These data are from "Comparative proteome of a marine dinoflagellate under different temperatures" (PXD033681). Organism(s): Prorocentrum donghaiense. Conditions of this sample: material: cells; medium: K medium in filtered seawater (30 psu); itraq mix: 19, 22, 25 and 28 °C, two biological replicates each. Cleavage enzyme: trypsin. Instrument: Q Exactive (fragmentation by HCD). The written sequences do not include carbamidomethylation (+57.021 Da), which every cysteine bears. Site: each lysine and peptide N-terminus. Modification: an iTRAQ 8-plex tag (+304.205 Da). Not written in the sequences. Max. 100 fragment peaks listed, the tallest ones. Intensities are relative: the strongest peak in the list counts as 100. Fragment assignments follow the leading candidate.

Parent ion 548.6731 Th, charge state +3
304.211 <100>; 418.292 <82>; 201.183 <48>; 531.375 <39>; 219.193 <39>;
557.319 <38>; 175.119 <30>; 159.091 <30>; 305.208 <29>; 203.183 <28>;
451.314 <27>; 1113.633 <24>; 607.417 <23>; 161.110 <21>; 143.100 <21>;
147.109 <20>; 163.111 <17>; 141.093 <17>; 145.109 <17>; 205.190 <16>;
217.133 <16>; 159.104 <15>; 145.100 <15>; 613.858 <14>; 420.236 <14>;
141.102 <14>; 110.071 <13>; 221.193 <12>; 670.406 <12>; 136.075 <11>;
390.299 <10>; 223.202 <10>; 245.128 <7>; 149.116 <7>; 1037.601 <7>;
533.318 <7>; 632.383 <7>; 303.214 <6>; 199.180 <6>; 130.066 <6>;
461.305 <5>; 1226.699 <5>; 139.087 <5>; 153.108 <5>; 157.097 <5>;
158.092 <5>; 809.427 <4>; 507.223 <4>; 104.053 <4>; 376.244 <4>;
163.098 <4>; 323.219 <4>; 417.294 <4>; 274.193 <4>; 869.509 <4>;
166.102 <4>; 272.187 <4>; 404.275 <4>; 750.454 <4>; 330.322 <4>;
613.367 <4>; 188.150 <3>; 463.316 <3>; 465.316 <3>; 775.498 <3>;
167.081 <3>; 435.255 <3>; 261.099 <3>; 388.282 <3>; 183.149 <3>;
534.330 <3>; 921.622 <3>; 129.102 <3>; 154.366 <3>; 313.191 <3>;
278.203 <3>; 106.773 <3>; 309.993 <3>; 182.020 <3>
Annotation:
158.092 y1-NH3
175.119 y1
304.211 y2^2+
305.208 intact tag
390.299 a1
418.292 b1
435.255 y4^2+
507.223 internal PFFD
531.375 b2
557.319 y6^2+
607.417 y2
613.858 y7^2+
775.498 b4
869.509 y4
1037.601 b6
1113.633 y6
1226.699 y7
Top candidate: LLPFFDKR [probable]
Mods: only the fixed ones
Monoisotopic mass: 1643.0020 Da
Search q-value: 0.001
Observed mass: 1642.997 Da